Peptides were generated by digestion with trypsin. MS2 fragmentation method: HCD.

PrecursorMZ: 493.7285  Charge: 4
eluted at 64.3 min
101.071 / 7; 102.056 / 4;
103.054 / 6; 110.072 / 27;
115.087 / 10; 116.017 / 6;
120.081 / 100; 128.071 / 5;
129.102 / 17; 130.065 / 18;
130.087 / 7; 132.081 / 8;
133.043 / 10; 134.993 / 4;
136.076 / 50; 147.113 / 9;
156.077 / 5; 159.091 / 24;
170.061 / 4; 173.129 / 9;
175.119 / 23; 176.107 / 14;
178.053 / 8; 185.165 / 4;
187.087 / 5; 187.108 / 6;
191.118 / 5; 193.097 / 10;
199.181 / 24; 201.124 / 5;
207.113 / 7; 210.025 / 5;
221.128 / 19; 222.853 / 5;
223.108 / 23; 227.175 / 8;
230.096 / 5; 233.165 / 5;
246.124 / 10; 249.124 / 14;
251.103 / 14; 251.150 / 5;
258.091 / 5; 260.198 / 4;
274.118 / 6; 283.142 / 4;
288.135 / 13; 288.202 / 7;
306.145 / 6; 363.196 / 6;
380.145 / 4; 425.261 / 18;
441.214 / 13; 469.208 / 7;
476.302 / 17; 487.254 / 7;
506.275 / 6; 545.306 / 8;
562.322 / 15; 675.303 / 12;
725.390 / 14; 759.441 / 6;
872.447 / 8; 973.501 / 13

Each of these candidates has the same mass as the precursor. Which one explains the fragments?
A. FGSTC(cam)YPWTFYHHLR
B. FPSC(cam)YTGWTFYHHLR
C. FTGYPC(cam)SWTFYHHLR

C

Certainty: 99%
Marked peaks:
175.119: y_1
288.202: y_2
425.261: y_3
562.322: y_4
725.390: y_5
363.196: y_5 2+
872.447: y_6
973.501: y_7
487.254: y_7 2+
249.124: b_2
306.145: b_3
469.208: b_4
288.135: b_3-H2O
221.128: a_2
441.214: a_4
230.096: PC(cam)-CO internal
246.124: SW-CO internal
251.150: HL internal
258.091: PC(cam) internal
274.118: SW internal
110.072: imm(H)
120.081: imm(F)
133.043: imm(C(cam))
136.076: imm(Y)
159.091: imm(W)